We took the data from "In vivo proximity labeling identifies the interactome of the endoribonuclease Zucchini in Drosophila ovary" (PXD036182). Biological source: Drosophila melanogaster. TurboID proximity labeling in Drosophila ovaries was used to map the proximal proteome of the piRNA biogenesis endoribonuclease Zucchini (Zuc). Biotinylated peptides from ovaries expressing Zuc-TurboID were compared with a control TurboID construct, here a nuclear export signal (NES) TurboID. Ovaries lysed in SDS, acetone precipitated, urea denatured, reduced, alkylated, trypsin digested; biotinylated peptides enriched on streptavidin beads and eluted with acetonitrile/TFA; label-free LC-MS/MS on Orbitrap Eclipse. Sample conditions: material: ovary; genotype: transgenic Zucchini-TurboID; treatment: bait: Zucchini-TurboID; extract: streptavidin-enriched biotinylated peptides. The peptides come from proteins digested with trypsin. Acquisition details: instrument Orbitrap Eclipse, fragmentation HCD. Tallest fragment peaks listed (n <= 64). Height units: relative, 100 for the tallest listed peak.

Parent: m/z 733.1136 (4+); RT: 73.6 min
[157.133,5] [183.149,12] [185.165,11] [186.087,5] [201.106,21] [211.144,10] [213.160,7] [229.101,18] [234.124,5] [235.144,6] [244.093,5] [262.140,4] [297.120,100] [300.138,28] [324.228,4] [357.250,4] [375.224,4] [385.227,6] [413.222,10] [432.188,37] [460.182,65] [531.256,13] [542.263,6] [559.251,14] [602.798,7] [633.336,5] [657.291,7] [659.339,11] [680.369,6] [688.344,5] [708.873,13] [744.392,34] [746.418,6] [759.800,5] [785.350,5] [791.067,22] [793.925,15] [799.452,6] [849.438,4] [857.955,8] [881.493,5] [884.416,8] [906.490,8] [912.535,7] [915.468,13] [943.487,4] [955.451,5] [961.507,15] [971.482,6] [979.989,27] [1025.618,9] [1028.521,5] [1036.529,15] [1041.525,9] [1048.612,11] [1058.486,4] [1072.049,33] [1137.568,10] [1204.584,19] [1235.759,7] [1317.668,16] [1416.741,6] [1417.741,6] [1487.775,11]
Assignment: (pyro)-QGQYVPMAIEDQVAVIYC(cam)GVRGHLDK
Match probability: 99%
Competing matches: none
Monoisotopic mass: 2928.4262 Da
Bond coverage: 18 of 25
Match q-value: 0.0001
Source protein: ATP synthase subunit alpha, mitochondrial (blw, P35381)
Measured neutral mass: 2928.425 Da
Fragment annotation: 262.14: y2 +DK, 375.22: y3 +L, 881.49: y8, 1041.53: y9 +C(cam), 1204.58: y10 +Y, 602.80: y10^2, 1317.67: y11 +I, 659.34: y11^2, 1416.74: y12 +V, 708.87: y12^2, 1487.78: y13 +A, 744.39: y13^2, 793.93: y14^2 +V, 857.96: y15^2 +Q, 915.47: y16^2 +D, 979.99: y17^2 +E, 1036.53: y18^2 +I, 1072.05: y19^2 +A, 1137.57: y20^2 +M, 791.07: y21^3 +P, 297.12: b3 +(pyro)-QGQ, 460.18: b4 +Y, 559.25: b5 +V, 849.44: y15-17^2, 432.19: a4, 531.26: a5, 185.17: VI-28 internal, 186.09: GQ internal, 201.11: PM-28 internal, 213.16: VI internal, 229.10: PM internal, 244.09: DQ internal, 300.14: PMA internal, 413.22: PMAI internal, 542.26: PMAIE internal, 657.29: PMAIED internal, 1417.74: y12 M+1